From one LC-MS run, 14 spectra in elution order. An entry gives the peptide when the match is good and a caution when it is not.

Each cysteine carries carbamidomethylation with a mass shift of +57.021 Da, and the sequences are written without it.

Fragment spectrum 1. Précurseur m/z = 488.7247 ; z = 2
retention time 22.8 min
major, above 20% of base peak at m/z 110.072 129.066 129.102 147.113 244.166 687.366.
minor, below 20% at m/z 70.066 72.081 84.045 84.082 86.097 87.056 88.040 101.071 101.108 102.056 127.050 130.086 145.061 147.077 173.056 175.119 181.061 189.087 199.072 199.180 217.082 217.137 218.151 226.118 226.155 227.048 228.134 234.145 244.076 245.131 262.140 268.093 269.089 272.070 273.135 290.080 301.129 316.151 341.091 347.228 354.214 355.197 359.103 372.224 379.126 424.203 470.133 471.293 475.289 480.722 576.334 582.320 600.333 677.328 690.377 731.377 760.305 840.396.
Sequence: ECSEVQPK
Reliability: high, 99%
Theoretical neutral mass: 975.4331 Da
What each peak is:
70.066: imm(P)
72.081: imm(V)
84.045: imm(E-H2O)
84.082: imm(K-NH3)
101.071: imm(Q)
101.108: imm(K)
102.056: a1
129.102: y1-H2O
130.086: y1-NH3
147.113: y1
189.087: int. SE-CO
199.072: int. SE-H2O
217.082: int. SE
226.118: int. QP
226.155: y2-H2O
228.134: int. VQ
244.166: y2
272.070: b2-H2O
290.080: b2
316.151: int. SEV
354.214: y3-H2O
355.197: y3-NH3
359.103: b3-H2O
372.224: y3
424.203: y7^2
471.293: y4
582.320: y5-H2O
600.333: y5
687.366: y6
Another precursor seems to contribute: DGNNTQLSK/2 at m/z 488.74, with b2 173.056, y2 234.145, y3 347.228, y4 475.289, y5 576.334, y6 690.377

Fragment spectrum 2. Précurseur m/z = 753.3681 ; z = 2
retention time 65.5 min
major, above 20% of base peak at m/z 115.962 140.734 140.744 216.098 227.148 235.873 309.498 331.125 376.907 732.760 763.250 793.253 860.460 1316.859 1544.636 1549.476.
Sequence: SQDSEVDSGIVIEK
Reliability: low, 60%
Alternatives: something else (low, 40%)
What each peak is:
216.098: b2
331.125: b3
860.460: y8

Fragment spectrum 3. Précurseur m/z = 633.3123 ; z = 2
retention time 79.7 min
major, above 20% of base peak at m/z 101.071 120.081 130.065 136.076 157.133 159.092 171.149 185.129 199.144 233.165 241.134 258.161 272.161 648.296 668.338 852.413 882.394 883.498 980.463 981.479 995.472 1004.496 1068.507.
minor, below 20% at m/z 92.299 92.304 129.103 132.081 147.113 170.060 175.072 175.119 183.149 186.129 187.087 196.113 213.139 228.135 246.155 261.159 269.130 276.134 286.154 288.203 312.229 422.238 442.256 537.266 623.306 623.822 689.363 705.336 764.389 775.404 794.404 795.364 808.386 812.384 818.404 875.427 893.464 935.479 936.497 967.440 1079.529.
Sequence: WVSENLDFQK
Reliability: high, 99%
Theoretical neutral mass: 1264.6088 Da
What each peak is:
101.071: imm(Q)
120.081: imm(F)
129.103: y1-H2O
147.113: y1
159.092: imm(W)
258.161: a2
286.154: b2
422.238: y3
537.266: y4
764.389: y6
875.427: y7-H2O
980.463: y8
1079.529: y9

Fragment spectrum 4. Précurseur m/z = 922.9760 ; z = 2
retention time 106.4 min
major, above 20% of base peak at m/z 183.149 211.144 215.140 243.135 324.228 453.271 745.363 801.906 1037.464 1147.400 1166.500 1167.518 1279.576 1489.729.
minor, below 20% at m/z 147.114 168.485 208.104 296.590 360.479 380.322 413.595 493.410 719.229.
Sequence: EILPLIEDSSNCDIVK
Reliability: fairly high, 90%
Theoretical neutral mass: 1843.9237 Da
What each peak is:
147.114: y1
183.149: int. LP-CO
211.144: int. LP
215.140: a2
243.135: b2
324.228: int. ILP
453.271: b4
745.363: y13^2
801.906: y14^2
1037.464: y9
1166.500: y10
1279.576: y11
1489.729: y13

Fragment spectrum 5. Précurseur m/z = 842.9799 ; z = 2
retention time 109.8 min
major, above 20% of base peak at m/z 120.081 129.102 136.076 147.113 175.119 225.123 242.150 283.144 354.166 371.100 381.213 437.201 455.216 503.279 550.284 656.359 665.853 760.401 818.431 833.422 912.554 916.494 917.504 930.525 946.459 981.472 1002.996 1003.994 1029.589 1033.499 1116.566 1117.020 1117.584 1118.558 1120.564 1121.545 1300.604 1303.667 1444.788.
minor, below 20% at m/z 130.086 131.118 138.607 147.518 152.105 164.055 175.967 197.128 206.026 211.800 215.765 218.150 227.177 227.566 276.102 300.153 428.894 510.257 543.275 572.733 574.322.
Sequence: LQVDSLVGLSVAEVQK
Reliability: fairly high, 90%
Theoretical neutral mass: 1683.9407 Da
What each peak is:
129.102: y1-H2O
130.086: y1-NH3
147.113: y1
225.123: b2-NH3
242.150: b2
300.153: int. VAE
503.279: y4
543.275: b5
574.322: y5
656.359: b6
930.525: y9
1029.589: y10

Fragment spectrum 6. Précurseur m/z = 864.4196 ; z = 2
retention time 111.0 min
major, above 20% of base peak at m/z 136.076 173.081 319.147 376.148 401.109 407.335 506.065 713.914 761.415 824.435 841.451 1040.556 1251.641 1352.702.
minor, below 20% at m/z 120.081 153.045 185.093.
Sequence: DPYTGEQISLFQAMK
Reliability: low, 60%
Alternatives: something else (low, 40%)
What each peak is:
120.081: imm(F)
136.076: imm(Y)
185.093: a2
376.148: b3
824.435: y7
1251.641: y11
1352.702: y12

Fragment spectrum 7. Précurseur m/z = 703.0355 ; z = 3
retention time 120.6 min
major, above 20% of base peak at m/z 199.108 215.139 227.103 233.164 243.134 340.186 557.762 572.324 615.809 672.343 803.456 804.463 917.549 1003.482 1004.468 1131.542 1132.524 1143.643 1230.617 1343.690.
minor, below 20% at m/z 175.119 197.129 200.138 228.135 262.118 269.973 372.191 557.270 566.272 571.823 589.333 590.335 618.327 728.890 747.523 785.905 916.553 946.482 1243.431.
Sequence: EIFFNILVQGAEEANKER
Reliability: fairly high, 90%
Theoretical neutral mass: 2106.0746 Da
What each peak is:
175.119: y1
215.139: a2
243.134: b2
372.191: b3-H2O
557.270: y10-H2O^2
557.762: y10-NH3^2
566.272: y10^2
615.809: y11^2
672.343: y12^2
728.890: y13^2
785.905: y14^2
1003.482: y9
1131.542: y10
1230.617: y11
1343.690: y12

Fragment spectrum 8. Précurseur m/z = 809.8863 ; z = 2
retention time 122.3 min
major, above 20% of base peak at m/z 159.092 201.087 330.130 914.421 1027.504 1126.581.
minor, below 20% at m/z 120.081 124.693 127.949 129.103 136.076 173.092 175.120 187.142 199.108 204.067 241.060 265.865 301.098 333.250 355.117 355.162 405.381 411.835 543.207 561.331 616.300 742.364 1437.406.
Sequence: AEEYVLGDFCFLR
Reliability: high, 99%
Theoretical neutral mass: 1617.7497 Da
What each peak is:
120.081: imm(F)
136.076: imm(Y)
173.092: a2
175.120: y1
201.087: b2
330.130: b3
742.364: y5
914.421: y7
1027.504: y8
1126.581: y9

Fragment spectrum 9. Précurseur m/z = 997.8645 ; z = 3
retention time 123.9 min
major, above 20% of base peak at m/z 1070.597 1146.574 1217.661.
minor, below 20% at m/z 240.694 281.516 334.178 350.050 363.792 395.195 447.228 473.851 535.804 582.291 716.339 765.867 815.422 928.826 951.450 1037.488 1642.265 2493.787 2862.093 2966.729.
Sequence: NVLCVEHGQPVESVLLFPSGGLLVSAGGR
Reliability: low, 60%
Alternatives: something else (low, 40%)
What each peak is:
447.228: y5
535.804: y12^2
716.339: b13-H2O^2
765.867: b14-H2O^2
1037.488: b9
1070.597: y12
1217.661: y13

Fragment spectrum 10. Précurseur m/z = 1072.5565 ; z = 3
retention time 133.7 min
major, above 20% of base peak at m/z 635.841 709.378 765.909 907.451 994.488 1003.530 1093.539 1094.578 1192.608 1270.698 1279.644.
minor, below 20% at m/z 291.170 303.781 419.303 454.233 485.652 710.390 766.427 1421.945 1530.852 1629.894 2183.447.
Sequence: LRPLSYPQTDVFLVCFSVVSPSSFENVK
Reliability: fairly high, 90%
Theoretical neutral mass: 3214.6373 Da
What each peak is:
454.233: y8^2
635.841: b11^2
709.378: b12^2
765.909: b13^2
907.451: y8
994.488: y9
1003.530: b17-H2O^2
1093.539: y10
1192.608: y11
1270.698: b11
1279.644: y12
1530.852: b13
1629.894: b14

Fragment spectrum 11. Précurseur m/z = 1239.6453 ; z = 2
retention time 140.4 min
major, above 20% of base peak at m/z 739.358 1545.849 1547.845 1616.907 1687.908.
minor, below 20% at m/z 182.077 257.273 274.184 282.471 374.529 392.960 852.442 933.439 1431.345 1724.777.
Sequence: IFGESEQAAPLIEQLIYEQATK
Reliability: low, 60%
Alternatives: something else (low, 40%)
What each peak is:
739.358: y6
852.442: y7
933.439: b9
1545.849: y13
1616.907: y14
1687.908: y15

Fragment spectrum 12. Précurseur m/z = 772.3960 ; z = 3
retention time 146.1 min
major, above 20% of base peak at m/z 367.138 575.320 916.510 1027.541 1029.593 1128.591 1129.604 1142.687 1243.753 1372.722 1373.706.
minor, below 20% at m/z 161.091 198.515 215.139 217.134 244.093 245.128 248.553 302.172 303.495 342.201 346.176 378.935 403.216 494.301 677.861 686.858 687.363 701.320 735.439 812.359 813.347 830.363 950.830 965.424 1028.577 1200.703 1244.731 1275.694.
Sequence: QMDLVNEIPFTYEQLSIFK
Reliability: fairly high, 90%
Theoretical neutral mass: 2314.1555 Da
What each peak is:
346.176: int. PFT
494.301: y4
677.861: y11-H2O^2
686.858: y11^2
687.363: y11^2 isotope
701.320: b6
735.439: y6
812.359: b7-H2O
813.347: b7-NH3
830.363: b7
1027.541: y8
1128.591: y9
1372.722: y11
Another precursor seems to contribute: TSLTLLDLIWLEK/2 at m/z 772.95, with b3 302.172, b4 403.216, y4 575.320, y7 916.510, y8 1029.593

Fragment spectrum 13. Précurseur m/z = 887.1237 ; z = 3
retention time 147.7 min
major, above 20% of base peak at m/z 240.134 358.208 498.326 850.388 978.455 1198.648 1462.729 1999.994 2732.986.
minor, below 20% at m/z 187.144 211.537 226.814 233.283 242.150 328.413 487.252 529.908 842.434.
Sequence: TLLGIIDCIQAPAAMLQAYEEPGGK
Reliability: fairly high, 90%
Theoretical neutral mass: 2658.3397 Da
What each peak is:
187.144: a2
240.134: int. APA
242.150: int. IQ
358.208: y4
487.252: y5
498.326: b5
850.388: y8
978.455: y9
1198.648: b11

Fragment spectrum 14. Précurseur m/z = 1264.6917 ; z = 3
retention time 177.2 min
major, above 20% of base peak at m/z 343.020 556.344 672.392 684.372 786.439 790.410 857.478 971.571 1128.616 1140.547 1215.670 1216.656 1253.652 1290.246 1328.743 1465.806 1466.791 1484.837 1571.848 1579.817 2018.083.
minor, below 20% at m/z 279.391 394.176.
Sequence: LAVERPEDETLLVNVVCGILSGVISSAIANPTDVLK
Reliability: fairly high, 90%
Theoretical neutral mass: 3791.0390 Da
What each peak is:
672.392: y6
786.439: y7
790.410: b14^2
857.478: y8
1128.616: y11
1140.547: b10
1215.670: y12
1253.652: b11
1328.743: y13
1465.806: b13
1484.837: y15
1571.848: y16
1579.817: b14

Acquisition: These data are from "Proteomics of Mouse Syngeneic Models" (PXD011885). The analysed material came from Mus musculus. Digestion: trypsin. Acquisition: HCD on Q Exactive.